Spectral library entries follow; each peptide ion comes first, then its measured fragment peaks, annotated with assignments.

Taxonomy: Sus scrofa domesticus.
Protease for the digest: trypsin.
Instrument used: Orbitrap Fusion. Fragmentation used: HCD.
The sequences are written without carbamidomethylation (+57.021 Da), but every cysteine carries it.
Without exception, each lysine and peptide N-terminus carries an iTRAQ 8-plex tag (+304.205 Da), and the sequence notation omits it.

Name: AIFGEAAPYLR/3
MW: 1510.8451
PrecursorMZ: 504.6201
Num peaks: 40
136.076 56 immonium Y
141.093 70
147.110 74
153.107 84
159.104 94
160.088 73
175.119 237 y1
187.072 147 int. GE
205.098 71 int. FG
233.129 141 int. PY-CO
258.108 65 int. GEA
261.124 138 int. PY
264.102 106
271.177 69 y2-NH3
274.664 121 y4 2+
278.118 125
288.203 60 y2
295.144 231
305.207 87
348.249 75
352.169 66
353.171 179
370.181 112
371.181 349
376.245 999 b1
451.262 114 y3
452.274 79
454.277 123
461.335 129 a2
489.329 569 b2
531.292 125 y4-NH3
548.320 520 y4
551.331 187
581.319 133
619.356 176 y5
636.398 111 b3
690.394 202 y6
693.419 155 b4
822.462 163 b5
876.458 165 y8
Match confidence: 99%

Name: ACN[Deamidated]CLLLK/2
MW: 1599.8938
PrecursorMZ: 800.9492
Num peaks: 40
110.072 140
139.087 140
141.094 310
143.102 256
145.100 122
145.110 114
147.110 326
149.117 140
156.077 110
157.097 92
159.104 183
163.111 90
201.180 517
203.184 769
205.191 314
219.191 305
221.195 429
223.201 168
304.225 108
305.207 288
376.244 719 b1
404.276 120
445.266 114
451.314 720 y1
508.281 145 a2
536.276 234 b2
554.287 196
564.398 299 y2
619.330 108
651.303 999 b3
677.483 144 y3
811.334 330 b4
896.424 93 a5
924.417 298 b5
950.598 309 y5
1009.508 92 a6
1037.503 264 b6
1065.627 93 y6
1150.586 143 b7
1296.692 307
Match confidence: 99%

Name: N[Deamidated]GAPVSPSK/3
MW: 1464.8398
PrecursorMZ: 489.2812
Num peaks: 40
110.072 129
139.087 80
141.093 103
143.102 103
145.100 62
147.110 119
149.117 57
153.107 97
157.097 177
158.081 61
159.104 91
163.098 84
163.111 122
169.134 120 int. PV-CO
181.122 57
185.093 74
189.090 88
197.129 71 int. PV
201.179 166
203.184 212
205.190 118
219.190 136
221.194 135
223.201 83
284.161 65
305.207 117 intact tag
318.202 156 y3 2+
369.256 66
415.251 108
420.235 219 b1
451.314 300 y1
477.257 356 b2
520.297 307 a3
538.346 346 y2
548.293 999 b3
635.399 193 y3
645.346 77 b4
716.420 54 a5
722.432 80 y4
744.414 80 b5
Match confidence: 99%